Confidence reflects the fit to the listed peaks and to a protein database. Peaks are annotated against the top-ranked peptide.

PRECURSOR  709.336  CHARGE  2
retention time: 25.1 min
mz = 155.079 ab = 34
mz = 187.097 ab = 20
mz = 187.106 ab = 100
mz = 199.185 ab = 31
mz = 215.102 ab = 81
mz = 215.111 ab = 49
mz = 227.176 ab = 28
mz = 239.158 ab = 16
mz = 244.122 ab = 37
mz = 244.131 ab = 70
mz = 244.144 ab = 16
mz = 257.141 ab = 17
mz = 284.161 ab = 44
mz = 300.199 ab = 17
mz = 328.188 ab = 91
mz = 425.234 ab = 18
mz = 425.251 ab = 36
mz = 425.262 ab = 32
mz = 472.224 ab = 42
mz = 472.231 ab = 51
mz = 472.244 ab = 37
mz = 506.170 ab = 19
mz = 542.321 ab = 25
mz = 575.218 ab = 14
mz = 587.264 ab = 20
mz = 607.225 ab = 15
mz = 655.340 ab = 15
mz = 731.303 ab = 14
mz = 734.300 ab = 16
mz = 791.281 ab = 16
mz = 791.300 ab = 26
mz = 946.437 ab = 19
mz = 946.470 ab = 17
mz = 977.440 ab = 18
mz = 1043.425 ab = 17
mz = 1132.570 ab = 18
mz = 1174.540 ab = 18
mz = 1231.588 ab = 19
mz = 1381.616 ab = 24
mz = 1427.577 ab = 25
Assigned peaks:
| m/z | ion |
|---|---|
| 187.106 | y2 +PA |
| 244.131 | y3 +G |
| 472.224 | y5 +PM |
| 587.264 | y6 +D |
| 215.102 | b2 +DV |
| 328.188 | b3 +I |
| 542.321 | b5 +IT |
| 946.437 | b9 |
| 1174.540 | b11 +PM |
| 1231.588 | b12 +G |
| 300.199 | a3 |
| 155.079 | internal GP |
| 199.185 | internal II-CO |
| 227.176 | internal II |
Proposed peptide: DVIITDSSDPMGPA 0.99
PTMs: none; Monoisotopic mass: 1416.6443 Da; Explained intensity: 49%; Bond coverage: 7 of 13; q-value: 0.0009; Protein: Spermidine synthase (SRM, P19623); Location: 168-181; Organism: Homo sapiens; Observed mass: 1416.657 Da

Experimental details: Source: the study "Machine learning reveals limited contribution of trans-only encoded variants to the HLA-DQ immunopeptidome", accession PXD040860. Biological source: Homo sapiens. The sample: run type: fraction series; strain: IHW09063; material: HLA-homozygous B lymphoblastoid cells; medium: RPMI with 15% fetal bovine serum and sodium pyruvate; extract: HLA-DQ-bound peptides (SPVL3 antibody affinity eluate); fraction: RP-HPLC fraction 20. No protease digestion was performed before the peptides were measured. The instrument was TripleTOF 5600.